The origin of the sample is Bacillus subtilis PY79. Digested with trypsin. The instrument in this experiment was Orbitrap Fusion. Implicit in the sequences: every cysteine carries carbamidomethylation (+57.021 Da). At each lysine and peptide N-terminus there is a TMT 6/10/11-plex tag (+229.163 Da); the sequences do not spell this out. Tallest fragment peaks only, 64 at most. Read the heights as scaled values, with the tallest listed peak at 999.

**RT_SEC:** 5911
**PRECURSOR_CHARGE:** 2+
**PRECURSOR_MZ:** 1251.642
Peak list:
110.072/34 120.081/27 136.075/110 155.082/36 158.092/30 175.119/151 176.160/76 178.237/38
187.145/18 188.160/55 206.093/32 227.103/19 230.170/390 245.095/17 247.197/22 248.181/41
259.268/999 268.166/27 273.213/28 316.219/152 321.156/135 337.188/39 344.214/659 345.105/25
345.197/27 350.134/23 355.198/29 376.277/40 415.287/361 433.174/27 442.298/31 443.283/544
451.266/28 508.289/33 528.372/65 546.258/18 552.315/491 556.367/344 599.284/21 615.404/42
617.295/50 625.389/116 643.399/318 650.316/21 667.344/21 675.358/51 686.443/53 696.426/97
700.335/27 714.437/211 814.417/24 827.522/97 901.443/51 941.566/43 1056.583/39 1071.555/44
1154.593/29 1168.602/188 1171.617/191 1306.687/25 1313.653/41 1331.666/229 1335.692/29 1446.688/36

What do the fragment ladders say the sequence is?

The neutral mass of the precursor (m/z 1251.642, 2+) is 2501.269 Da.

y ions read from the C-terminal end; the starting point is water plus a proton (19.018):
y1 175.119: +156.101 = R
y3 451.266: +276.147 = possibly L/I + Y
y4 552.315: +101.049 = T
y5 667.344: +115.029 = D
y6 814.417: +147.073 = F
y7 901.443: +87.026 = S
y9 1071.555: +170.112 = possibly A + V, or G + L/I
y10 1168.602: +97.047 = P
y11 1331.666: +163.064 = Y
y12 1446.688: +115.022 = D
Subtracting the last y ion from MH+: 1055.59 = residues left unassigned

With a proton (1.007) as the starting point, the b ladder from the N-terminus reads:
b1 344.214: +343.207 = N with the terminal +229.16
b2 443.283: +99.069 = V
b3 556.367: +113.084 = L/I
b4 643.399: +87.032 = S
b5 714.437: +71.038 = A
b6 827.522: +113.085 = L/I
b7 941.566: +114.044 = N
b8 1056.583: +115.017 = D
b9 1171.617: +115.034 = D

Sequence with mass gaps: NVLSALNDDYP<gap 170.112>SFDT<gap 276.147>R. L = Leu or Ile.

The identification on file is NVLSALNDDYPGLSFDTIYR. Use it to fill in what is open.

GL weighs 170.106, for the gap of 170.112.
IY weighs 276.147, for the gap of 276.147.
Calculated mass 2501.264 Da; observed 2501.269 Da.

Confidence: almost certain
Identified fragments:
b1	344.214
b2	443.283
y4	552.315
whole tag	230.170
a2	415.287
b3	556.367
b4	643.399
y11	1331.666
b5	714.437
b9	1171.617
y10	1168.602
a1	316.219
y1	175.119
y2-17	321.156
b4-18	625.389
Imm-Y	136.075
b6	827.522
b5-18	696.426
a3	528.372
a5	686.443
y7	901.443
int. PGLSFD	617.295
y9	1071.555
b7	941.566
a4	615.404
y11-18	1313.653
b8	1056.583
int. PG	155.082
y12	1446.688
y1-17	158.092
int. PGLS	355.198
b9-17	1154.593
y3	451.266
Imm-F	120.081
int. DYPG	433.174
int. PGL	268.166
int. NDD	345.105
y6	814.417
int. SFD	350.134
y5	667.344
y5-17	650.316